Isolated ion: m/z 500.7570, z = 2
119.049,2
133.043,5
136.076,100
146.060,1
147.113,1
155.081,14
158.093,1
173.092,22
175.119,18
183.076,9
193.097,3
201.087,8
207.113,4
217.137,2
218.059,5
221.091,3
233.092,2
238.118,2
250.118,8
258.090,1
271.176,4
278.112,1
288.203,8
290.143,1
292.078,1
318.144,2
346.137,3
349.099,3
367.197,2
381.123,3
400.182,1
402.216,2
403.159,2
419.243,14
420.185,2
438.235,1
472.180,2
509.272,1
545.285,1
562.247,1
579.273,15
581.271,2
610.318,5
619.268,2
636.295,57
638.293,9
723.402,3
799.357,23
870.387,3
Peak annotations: 136.076: immonium Y, 147.113: y1, 250.118: a2, 278.112: b2, 367.197: y3, 438.235: y4, 509.272: y5, 610.318: y6, 723.402: y7
Candidate: NYITAAGYK
Conf.: 99%
PTMs: none
Formula: C46H69N11O14
Monoisotopic mass: 999.5025 Da
Precursor error: -3.1 ppm
Explained intensity: 32%
Backbone bonds with an ion: 6 of 8
Source protein: Transcription elongation factor GreB (greB, Q1LQ31)
Organism: Cupriavidus metallidurans
Order taken from the database: N1-Y2, G7-Y8
Probable co-eluting peptide: EAYGC[+57.0215]MIR, charge 2, m/z 500.22; its peaks: 175.119: y1, 201.087: b2, 288.203: y2, 419.243: y3, 579.273: y4, 636.295: y5, 799.357: y6

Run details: Sample organism: Cupriavidus metallidurans CH34. Sample details: medium: Tris-buffered mineral salt medium with sodium gluconate. The peptides result from digestion with trypsin. Instrument: Orbitrap Exploris 480 (fragmentation by HCD).